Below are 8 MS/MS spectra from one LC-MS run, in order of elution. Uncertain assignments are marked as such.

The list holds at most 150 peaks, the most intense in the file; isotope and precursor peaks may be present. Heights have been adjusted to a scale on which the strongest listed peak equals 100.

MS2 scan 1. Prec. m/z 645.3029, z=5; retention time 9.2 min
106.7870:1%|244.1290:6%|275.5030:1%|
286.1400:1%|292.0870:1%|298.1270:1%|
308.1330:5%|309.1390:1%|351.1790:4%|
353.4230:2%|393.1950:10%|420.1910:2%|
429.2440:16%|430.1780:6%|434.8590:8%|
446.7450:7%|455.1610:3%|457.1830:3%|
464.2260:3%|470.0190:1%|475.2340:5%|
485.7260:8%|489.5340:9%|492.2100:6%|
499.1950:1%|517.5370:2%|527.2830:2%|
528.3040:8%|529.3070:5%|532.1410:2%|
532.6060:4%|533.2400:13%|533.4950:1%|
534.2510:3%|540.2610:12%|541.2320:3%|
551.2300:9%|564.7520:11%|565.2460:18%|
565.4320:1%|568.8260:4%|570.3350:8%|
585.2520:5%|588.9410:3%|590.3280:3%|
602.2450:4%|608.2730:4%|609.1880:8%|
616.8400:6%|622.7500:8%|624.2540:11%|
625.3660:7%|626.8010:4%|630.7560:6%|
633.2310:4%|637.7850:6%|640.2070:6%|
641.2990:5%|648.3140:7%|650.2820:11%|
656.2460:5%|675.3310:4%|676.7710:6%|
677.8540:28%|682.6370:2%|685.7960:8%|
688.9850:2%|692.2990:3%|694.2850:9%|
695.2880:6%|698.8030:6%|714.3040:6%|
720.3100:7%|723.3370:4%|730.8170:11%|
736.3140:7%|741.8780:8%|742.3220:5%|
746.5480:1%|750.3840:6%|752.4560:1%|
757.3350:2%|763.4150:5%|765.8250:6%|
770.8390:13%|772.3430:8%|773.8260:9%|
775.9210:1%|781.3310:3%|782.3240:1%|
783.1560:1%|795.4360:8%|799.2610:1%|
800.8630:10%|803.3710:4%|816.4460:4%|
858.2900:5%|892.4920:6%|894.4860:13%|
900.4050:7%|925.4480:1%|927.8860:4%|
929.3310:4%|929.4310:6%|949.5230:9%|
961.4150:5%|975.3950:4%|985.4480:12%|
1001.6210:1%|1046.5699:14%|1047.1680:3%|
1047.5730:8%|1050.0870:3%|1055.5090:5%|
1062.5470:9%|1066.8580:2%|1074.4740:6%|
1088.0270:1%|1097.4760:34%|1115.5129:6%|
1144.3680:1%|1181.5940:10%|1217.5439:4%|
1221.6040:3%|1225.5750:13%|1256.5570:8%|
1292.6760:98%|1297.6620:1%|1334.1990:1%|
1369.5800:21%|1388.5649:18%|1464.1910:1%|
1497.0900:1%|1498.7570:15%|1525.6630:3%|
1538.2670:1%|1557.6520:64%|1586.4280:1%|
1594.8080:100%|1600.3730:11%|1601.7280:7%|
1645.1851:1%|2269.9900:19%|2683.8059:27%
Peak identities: 429.2440 y5, 528.3040 y6, 625.3660 y7, 795.4360 y9, 892.4920 y10, 446.7450 y10++, 949.5230 y11, 1046.5699 y12, 1594.8080 y18, 565.2460 b12++, 694.2850 b15++, 1557.6520 b17, 492.2100 b11-NH3++, 1369.5800 b15-H2O, 308.1330 int. P[+15.9949]GH, 309.1390 int. P[+15.9949]GH isotope, 529.3070 y6 isotope, 1047.5730 y12 isotope
Peptide: DGSP[+15.9949]GGKGDRGENGSP[+15.9949]GAP[+15.9949]GAP[+15.9949]GHPGPP[+15.9949]GPVGPAGK [doubtful, 20%]; alternatively DGSP[+15.9949]GGKGDRGENGSP[+15.9949]GAPGAP[+15.9949]GHP[+15.9949]GPP[+15.9949]GPVGPAGK [doubtful, 5%]; alternatively DGSP[+15.9949]GGKGDRGENGSP[+15.9949]GAP[+15.9949]GAPGHP[+15.9949]GPP[+15.9949]GPVGPAGK [doubtful, 5%]
Neutral mass: 3221.478 Da

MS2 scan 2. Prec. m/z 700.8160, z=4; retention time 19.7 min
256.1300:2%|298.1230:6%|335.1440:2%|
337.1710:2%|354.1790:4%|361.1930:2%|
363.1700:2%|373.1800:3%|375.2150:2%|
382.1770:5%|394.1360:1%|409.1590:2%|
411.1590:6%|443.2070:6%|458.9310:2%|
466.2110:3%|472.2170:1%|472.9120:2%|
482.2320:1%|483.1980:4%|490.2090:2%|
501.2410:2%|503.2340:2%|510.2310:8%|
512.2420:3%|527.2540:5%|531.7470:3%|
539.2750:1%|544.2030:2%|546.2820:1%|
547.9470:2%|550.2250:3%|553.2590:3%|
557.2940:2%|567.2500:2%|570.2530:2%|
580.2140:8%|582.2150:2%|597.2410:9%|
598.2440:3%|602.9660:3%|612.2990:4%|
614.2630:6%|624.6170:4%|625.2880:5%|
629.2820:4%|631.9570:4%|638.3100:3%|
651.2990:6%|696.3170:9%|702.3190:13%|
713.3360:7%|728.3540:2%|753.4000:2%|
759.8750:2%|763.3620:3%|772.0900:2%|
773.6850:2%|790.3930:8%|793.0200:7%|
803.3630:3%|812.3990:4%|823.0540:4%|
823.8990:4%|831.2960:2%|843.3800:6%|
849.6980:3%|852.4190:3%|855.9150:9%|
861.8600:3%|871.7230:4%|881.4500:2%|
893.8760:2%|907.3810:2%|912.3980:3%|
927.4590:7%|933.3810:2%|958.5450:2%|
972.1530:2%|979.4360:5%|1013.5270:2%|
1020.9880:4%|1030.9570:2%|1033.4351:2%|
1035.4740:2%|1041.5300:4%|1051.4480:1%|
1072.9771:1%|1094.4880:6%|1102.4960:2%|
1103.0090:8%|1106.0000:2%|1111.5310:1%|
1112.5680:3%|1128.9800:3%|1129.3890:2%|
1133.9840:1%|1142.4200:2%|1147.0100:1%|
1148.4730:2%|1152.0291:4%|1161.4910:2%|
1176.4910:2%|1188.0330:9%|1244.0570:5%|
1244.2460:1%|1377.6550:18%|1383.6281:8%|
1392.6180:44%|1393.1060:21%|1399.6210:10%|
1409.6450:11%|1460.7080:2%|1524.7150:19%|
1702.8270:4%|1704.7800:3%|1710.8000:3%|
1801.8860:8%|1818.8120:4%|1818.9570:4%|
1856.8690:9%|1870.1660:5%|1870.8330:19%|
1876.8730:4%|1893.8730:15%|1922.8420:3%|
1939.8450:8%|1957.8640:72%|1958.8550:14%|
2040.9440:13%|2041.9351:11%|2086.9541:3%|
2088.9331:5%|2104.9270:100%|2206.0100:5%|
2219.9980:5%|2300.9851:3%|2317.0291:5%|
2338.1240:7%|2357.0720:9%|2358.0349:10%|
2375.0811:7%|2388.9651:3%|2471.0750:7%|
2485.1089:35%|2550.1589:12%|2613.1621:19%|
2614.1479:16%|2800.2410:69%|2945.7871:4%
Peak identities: 539.2750 y4, 790.3930 y6, 927.4590 y7, 1377.6550 y11, 1524.7150 y12, 812.3990 y13++, 1710.8000 y14, 855.9150 y14++, 1870.8330 y15, 1957.8640 y16, 979.4360 y16++, 2104.9270 y17, 1102.4960 y18++, 2300.9851 y19, 2358.0349 y20, 443.2070 b3, 597.2410 b5, 696.3170 b6, 843.3800 b7, 612.2990 y10-NH3++, 1460.7080 y12-CH4SO, 1893.8730 y16-CH4SO, 1939.8450 y16-H2O, 2040.9440 y17-CH4SO, 2086.9541 y17-H2O, 2550.1589 y22-CH4SO, 298.1230 b2-NH3, 483.1980 b4-NH3, 580.2140 b5-NH3, 912.3980 b8-H2O, 2800.2410 parent, 411.1590 int. QQGN[-17.0265], 598.2440 b5 isotope, 1958.8550 y16 isotope, 2041.9351 y17-CH4SO isotope
Peptide: WQQGN[-17.0265]VFSC[+57.0215]SVM[+15.9949]HEALHNHYTQK [doubtful, 35%]; alternatively WQ[-17.0265]QGNVFSC[+57.0215]SVM[+15.9949]HEALHNHYTQK [doubtful, 25%]; alternatively WQQ[-17.0265]GNVFSC[+57.0215]SVM[+15.9949]HEALHNHYTQK [doubtful, 10%]
Neutral mass: 2799.235 Da

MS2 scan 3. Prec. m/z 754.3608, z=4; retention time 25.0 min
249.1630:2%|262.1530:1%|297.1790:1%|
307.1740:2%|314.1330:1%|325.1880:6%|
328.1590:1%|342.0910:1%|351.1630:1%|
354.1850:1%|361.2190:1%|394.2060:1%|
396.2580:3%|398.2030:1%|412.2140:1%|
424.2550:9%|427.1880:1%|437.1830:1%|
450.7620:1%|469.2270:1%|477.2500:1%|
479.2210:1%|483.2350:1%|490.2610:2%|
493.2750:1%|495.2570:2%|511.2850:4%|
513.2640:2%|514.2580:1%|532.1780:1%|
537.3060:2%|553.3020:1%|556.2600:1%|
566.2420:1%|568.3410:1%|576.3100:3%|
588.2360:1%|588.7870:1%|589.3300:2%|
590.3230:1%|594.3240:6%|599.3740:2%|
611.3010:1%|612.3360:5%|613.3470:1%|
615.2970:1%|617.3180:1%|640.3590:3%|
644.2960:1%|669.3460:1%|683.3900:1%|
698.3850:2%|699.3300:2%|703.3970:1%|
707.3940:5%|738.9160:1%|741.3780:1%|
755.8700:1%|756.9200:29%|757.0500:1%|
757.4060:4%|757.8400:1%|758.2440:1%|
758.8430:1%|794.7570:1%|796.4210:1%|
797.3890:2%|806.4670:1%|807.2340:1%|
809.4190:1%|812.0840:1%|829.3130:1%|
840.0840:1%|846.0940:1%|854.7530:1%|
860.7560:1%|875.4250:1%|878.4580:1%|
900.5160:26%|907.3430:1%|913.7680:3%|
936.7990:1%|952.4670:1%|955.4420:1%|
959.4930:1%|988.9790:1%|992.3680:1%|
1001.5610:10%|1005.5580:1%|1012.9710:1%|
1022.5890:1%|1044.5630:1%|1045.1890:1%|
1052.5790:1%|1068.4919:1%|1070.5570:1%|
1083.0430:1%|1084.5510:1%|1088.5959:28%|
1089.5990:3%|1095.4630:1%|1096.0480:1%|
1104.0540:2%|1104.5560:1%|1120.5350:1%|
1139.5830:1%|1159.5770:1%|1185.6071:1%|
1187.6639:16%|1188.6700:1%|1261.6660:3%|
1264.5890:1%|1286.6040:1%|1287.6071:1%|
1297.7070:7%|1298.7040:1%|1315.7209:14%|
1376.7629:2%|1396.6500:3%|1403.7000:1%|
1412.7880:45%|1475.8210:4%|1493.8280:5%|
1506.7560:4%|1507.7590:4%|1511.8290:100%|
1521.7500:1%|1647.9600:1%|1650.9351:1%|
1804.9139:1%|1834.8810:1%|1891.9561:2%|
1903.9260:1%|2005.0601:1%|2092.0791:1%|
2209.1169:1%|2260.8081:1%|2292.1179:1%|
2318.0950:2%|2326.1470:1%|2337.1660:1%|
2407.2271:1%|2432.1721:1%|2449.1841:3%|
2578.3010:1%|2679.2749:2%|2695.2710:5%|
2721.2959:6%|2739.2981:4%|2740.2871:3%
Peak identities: 599.3740 y5, 588.7870 y9++, 1804.9139 y14, 1891.9561 y15, 2005.0601 y16, 2092.0791 y17, 1104.0540 y18++, 2449.1841 y20, 437.1830 b3, 2739.2981 b22, 913.7680 b22+++, 644.2960 y10-H2O++, 2318.0950 y19-NH3, 1159.5770 y19-NH3++, 2432.1721 y20-NH3, 992.3680 b8-H2O, 2721.2959 b22-H2O, 249.1630 a2, 1104.5560 y18++ isotope, 2740.2871 b22 isotope
Peptide: YIC[+57.0215]ENQDSISSK[+43.0058]LKEC[+57.0215]C[+57.0215]EKPLLEK [doubtful, 15%]; alternatively YIC[+57.0215]ENQDSISSKLK[+43.0058]EC[+57.0215]C[+57.0215]EKPLLEK [doubtful, 15%]; alternatively YIC[+57.0215]ENQDSISSKLKEC[+57.0215]C[+57.0215]EK[+43.0058]PLLEK [doubtful, 10%]
Neutral mass: 3013.414 Da

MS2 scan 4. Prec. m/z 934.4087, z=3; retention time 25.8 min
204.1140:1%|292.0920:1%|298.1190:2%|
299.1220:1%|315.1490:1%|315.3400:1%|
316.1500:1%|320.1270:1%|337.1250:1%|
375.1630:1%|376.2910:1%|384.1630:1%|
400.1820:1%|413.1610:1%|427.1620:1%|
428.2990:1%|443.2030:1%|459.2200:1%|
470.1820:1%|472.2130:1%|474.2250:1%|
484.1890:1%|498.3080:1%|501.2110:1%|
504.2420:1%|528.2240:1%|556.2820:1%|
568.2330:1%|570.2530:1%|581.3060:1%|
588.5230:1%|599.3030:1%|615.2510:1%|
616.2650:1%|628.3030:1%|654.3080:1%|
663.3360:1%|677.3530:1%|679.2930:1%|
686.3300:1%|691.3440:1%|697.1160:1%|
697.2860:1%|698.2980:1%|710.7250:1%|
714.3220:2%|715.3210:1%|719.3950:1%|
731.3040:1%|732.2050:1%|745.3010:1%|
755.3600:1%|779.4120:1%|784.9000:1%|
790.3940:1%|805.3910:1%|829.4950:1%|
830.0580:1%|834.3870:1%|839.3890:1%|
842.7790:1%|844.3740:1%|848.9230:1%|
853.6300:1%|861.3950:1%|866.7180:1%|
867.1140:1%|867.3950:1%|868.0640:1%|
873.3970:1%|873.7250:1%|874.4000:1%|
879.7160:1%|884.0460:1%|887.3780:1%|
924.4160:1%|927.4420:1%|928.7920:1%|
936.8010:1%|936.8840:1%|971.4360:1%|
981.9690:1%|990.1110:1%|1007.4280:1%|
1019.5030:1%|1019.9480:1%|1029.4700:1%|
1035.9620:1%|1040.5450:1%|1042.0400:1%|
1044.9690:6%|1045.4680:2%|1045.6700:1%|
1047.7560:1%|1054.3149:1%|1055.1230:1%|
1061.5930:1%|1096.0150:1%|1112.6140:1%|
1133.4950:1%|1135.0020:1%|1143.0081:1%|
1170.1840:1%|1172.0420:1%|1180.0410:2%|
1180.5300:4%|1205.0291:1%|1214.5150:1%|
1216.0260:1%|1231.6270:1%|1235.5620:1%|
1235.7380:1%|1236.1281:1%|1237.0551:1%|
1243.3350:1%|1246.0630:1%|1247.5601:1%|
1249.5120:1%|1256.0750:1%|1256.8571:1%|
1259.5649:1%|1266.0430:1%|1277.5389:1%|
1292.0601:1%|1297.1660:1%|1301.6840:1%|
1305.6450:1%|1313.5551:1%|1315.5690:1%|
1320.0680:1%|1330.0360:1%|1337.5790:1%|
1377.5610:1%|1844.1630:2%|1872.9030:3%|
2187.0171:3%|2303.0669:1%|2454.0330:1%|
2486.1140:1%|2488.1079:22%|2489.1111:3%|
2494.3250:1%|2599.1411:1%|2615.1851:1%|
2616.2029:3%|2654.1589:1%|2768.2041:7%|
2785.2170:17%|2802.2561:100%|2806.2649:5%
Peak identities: nothing assigned
Peptide: none found
Neutral mass: 2800.204 Da

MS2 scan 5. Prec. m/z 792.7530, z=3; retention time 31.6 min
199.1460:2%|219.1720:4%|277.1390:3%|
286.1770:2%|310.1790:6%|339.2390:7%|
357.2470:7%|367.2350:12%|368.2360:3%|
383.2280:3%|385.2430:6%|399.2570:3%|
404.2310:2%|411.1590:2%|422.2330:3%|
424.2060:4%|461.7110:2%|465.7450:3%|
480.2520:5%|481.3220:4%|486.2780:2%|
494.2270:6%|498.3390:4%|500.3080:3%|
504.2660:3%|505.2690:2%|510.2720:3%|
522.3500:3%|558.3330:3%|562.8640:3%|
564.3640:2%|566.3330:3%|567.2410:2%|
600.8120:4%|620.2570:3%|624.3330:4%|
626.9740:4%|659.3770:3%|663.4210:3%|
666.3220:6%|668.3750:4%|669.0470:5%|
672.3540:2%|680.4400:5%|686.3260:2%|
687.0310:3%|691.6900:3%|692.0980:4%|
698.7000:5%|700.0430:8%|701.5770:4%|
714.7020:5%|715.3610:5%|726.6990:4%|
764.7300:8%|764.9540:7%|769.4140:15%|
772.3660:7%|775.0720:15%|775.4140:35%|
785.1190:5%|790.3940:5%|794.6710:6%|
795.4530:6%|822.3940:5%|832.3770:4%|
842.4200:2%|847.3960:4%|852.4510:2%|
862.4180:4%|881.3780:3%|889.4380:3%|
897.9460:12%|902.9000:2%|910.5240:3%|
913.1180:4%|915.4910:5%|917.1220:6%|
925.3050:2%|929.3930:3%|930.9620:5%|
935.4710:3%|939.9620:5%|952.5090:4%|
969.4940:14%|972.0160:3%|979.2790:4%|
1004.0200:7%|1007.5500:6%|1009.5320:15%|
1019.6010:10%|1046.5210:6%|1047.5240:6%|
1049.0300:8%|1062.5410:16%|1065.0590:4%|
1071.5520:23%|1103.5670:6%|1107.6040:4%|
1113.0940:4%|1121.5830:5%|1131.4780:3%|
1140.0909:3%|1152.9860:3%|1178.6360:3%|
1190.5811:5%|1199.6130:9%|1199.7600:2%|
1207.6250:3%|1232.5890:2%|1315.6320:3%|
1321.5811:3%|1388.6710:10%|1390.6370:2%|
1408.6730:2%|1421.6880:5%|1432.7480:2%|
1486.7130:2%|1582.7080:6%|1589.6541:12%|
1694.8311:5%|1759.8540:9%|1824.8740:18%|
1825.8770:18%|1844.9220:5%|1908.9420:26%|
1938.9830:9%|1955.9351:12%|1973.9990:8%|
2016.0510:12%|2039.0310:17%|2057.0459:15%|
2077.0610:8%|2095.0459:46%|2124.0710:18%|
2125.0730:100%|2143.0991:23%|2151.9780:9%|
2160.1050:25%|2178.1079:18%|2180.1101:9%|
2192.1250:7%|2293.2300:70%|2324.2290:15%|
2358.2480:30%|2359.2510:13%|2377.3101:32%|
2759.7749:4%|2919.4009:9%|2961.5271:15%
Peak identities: nothing assigned
Peptide: no confident match
Neutral mass: 2375.237 Da

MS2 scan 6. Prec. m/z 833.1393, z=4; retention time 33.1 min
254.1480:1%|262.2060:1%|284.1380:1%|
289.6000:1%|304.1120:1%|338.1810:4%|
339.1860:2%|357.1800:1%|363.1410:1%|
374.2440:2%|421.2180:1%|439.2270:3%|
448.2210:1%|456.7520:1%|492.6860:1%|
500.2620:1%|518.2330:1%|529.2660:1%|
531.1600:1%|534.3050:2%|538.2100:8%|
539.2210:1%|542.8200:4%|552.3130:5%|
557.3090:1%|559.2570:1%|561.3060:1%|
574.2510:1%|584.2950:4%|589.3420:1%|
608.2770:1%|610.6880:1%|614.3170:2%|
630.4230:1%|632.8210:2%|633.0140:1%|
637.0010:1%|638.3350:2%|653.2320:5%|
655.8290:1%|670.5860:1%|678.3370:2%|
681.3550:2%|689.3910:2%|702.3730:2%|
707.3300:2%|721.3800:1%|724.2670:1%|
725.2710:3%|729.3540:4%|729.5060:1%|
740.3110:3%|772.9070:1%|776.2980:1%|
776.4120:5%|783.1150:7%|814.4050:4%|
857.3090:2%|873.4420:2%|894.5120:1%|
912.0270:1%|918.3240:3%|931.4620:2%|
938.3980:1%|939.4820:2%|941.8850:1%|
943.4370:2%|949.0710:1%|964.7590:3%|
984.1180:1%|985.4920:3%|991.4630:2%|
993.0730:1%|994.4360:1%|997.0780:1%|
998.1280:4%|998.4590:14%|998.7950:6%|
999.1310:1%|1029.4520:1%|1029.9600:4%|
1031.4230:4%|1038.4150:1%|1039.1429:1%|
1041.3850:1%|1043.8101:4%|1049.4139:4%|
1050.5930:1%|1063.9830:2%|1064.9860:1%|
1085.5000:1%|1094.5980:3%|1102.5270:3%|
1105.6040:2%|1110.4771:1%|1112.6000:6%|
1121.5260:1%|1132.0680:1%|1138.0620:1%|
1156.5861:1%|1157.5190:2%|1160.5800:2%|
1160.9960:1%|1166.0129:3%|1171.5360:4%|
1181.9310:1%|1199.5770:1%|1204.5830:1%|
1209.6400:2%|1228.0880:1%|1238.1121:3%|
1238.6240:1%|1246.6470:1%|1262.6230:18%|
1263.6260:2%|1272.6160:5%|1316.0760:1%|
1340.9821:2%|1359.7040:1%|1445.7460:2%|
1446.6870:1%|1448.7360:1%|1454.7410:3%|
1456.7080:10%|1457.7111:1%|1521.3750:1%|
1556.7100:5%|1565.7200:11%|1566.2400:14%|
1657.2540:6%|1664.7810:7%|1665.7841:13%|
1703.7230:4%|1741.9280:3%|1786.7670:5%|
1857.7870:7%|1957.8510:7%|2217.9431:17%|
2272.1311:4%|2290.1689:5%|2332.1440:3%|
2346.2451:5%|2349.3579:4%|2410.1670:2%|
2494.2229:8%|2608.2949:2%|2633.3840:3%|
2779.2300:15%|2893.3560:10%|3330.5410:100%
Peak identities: 538.2100 y4, 653.2320 y5, 724.2670 y6, 492.6860 y8++, 1041.3850 y9, 1703.7230 y14, 938.3980 y16++, 1029.4520 y18++, 2217.9431 y19, 1166.0129 y20++, 1316.0760 y23++, 998.1280 y26+++, 1043.8101 y27+++, 783.1150 y27++++, 338.1810 b3, 439.2270 b4, 552.3130 b5, 500.2620 b9++, 1112.6000 b10, 1272.6160 b11, 678.3370 b12++, 1454.7410 b13, 1238.1121 b22++, 931.4620 b25+++, 1556.7100 b27++, 1786.7670 y15-H2O, 1857.7870 y16-H2O, 1957.8510 y17-NH3, 1157.5190 y20-NH3++, 421.2180 b4-H2O, 534.3050 b5-H2O, 1094.5980 b10-H2O, 2272.1311 b20-NH3, 254.1480 int. T[-18.0106]VA, 448.2210 int. FGDK, 339.1860 b3 isotope, 998.4590 y26+++ isotope, 998.7950 y26+++ 2nd isotope, 999.1310 y26+++ 3rd isotope, 1238.6240 b22++ isotope
Peptide: SLHTLFGDKLC[+57.0215]T[-18.0106]VATLRETYGEMADC[+57.0215]C[+57.0215]AK [doubtful, 35%]; alternatively SLHTLFGDKLC[+57.0215]TVAT[-18.0106]LRETYGEMADC[+57.0215]C[+57.0215]AK [doubtful, 25%]; alternatively SLHTLFGDKLC[+57.0215]TVATLRET[-18.0106]YGEMADC[+57.0215]C[+57.0215]AK [doubtful, 15%]; alternatively SLHTLFGDKLC[+57.0215]TVATLRE[-18.0106]TYGEMADC[+57.0215]C[+57.0215]AK [doubtful, 10%]
Neutral mass: 3328.528 Da

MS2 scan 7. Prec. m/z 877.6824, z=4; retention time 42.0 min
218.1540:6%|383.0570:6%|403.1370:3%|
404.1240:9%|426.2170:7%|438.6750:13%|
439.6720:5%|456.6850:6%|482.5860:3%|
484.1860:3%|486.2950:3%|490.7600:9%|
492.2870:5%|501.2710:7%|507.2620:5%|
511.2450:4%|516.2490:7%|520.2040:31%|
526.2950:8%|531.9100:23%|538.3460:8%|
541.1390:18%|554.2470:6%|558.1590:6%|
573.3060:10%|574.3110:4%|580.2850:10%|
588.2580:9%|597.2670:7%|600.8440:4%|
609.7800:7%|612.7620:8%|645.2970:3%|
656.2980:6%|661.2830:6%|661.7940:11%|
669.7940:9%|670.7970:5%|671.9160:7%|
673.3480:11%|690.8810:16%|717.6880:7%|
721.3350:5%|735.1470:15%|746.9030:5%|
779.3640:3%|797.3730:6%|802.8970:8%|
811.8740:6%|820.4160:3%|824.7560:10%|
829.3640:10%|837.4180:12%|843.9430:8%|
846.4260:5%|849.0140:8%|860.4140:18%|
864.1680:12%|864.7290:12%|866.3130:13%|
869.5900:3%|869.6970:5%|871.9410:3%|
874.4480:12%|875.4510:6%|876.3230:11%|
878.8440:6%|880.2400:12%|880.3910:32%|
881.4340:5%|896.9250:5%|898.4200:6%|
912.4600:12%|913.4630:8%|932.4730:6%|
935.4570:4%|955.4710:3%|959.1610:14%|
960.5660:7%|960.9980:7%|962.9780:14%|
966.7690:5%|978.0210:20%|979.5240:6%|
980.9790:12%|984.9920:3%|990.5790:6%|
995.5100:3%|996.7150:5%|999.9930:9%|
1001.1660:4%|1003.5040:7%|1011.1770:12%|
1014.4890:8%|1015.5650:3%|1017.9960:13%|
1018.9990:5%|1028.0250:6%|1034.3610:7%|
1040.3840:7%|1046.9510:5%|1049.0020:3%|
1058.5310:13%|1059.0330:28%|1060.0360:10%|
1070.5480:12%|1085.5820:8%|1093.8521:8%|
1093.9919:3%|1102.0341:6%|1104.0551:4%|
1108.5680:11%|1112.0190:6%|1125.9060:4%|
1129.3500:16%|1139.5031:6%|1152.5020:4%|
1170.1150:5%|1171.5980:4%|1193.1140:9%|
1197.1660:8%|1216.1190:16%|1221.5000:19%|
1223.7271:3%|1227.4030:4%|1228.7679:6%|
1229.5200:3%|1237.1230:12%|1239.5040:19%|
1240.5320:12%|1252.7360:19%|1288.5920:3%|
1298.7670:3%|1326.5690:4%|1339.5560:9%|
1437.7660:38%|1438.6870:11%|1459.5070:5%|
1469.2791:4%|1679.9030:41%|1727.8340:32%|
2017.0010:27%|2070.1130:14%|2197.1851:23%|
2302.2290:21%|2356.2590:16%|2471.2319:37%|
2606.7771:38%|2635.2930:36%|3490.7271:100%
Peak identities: nothing assigned
Peptide: not identified
Neutral mass: 3506.700 Da

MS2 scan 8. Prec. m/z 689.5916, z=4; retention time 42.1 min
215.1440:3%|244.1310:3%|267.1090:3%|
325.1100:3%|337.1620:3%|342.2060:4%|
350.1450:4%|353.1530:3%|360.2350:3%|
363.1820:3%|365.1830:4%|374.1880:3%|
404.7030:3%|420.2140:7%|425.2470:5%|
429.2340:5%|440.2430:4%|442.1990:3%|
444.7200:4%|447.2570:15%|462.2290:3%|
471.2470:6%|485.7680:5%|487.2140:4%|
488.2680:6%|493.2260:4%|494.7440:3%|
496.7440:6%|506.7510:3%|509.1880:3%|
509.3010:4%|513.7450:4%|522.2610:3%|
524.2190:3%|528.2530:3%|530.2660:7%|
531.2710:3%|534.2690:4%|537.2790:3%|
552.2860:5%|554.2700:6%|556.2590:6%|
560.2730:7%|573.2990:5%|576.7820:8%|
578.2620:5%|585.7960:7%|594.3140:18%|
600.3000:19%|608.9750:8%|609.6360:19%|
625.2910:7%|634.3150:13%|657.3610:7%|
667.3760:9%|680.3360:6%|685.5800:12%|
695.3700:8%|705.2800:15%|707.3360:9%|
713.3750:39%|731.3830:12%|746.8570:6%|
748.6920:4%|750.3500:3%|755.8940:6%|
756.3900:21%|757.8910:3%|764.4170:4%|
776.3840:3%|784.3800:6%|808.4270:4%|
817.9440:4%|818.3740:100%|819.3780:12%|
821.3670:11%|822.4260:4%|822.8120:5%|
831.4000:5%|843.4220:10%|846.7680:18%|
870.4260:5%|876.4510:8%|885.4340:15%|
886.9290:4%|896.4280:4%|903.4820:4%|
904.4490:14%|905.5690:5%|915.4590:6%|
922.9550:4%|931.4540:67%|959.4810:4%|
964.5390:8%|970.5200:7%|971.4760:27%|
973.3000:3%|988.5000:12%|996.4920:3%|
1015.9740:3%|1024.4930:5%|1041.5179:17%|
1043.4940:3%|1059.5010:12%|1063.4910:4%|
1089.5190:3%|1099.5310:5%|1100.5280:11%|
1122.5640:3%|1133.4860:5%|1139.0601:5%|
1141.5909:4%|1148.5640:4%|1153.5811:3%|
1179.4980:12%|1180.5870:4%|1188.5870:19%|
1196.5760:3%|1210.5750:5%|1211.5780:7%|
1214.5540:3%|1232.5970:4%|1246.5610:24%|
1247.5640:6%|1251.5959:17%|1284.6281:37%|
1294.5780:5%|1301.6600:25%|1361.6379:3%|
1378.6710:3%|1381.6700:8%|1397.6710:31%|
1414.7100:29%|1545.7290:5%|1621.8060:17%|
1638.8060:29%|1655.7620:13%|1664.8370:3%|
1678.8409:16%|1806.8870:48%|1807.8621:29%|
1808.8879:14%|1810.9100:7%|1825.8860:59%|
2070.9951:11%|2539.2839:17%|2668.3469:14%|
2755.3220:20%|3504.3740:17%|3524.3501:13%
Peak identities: 447.2570 y4, 594.3140 y5, 731.3830 y6, 988.5000 y8, 494.7440 y8++, 1059.5010 y9, 530.2660 y9++, 1414.7100 y12, 1638.8060 y14, 608.9750 y15+++, 808.4270 y20+++, 2668.3469 y23, 705.2800 b7, 353.1530 b7++, 818.3740 b8, 931.4540 b9, 870.4260 b23+++, 244.1310 y2-H2O, 713.3750 y6-H2O, 971.4760 y8-NH3, 1041.5179 y9-H2O, 1397.6710 y12-NH3, 755.8940 y13-NH3++, 1621.8060 y14-NH3, 1806.8870 y15-H2O, 1807.8621 y15-NH3, 904.4490 y15-NH3++, 1139.0601 y19-H2O++, 1099.5310 b10-H2O, 1100.5280 b10-NH3, 1210.5750 b11-H2O, 776.3840 b14-NH3++, 1678.8409 b15-H2O, 267.1090 int. EH, 342.2060 int. DLI, 374.1880 int. MGGK, 471.2470 int. EDLI, 819.3780 b8 isotope, 1211.5780 b11-H2O isotope
Peptide: SMGGKEDLIWE[-18.0106]LLNQAQEHFGKDK [tentative, 50%]; alternatively SMGGKEDLIWELLNQAQE[-18.0106]HFGKDK [doubtful, 15%]
Neutral mass: 2754.337 Da

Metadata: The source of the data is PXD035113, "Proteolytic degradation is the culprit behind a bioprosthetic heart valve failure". The sample comes from Homo sapiens. The study asks which factors drive structural valve deterioration of bioprosthetic heart valves fixed with ethylene glycol diglycidyl ether (EGDE) instead of glutaraldehyde. Proteomes of EGDE-treated bioprosthetic valves explanted because of structural valve deterioration were compared with native aortic valves excised for calcific aortic valve disease. The protease used was trypsin. Acquisition instrument: maXis.